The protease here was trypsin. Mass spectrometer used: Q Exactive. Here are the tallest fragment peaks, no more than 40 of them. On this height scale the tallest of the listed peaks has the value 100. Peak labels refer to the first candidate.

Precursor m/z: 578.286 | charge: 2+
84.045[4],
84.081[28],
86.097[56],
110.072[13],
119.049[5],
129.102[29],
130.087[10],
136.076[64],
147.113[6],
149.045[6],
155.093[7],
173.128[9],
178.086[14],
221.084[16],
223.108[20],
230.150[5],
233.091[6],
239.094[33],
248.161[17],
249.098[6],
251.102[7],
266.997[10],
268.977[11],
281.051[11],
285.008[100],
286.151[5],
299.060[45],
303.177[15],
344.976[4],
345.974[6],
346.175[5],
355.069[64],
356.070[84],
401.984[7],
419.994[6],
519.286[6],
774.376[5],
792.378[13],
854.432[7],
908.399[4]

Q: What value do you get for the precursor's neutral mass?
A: 1154.557 Da, obtained as 2 × (m/z − 1.00728).

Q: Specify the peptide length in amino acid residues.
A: 10 residues.

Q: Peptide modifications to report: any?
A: No, none to report.

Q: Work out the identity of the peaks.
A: y_1 +K (147.113), y_2 +T (248.161), y_4 +RD (519.286), y_7 +SAD (792.378), b_2 +YS (251.102), b_8 (908.399), y_1-18 (129.102), y_1-17 (130.087), y_2-18 (230.150), y_7-18 (774.376), b_2-18 (233.091), b_3-18 (346.175), a_2 (223.108), imm K-17 (84.081), imm L/I (86.097), imm Y (136.076)

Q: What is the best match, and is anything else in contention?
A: YSISADRDTK
Posterior probability: 99%

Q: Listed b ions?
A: b2 and b8.

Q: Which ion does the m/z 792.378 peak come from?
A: Peak at m/z 792.378, assigned y_7: the last 7 residues (SADRDTK), charge 1+.

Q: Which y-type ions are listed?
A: y1, y2, y4 and y7.

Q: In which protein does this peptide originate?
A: Uncharacterized protein (BG04_4575, A0A0B6APM4), residues 225 to 234.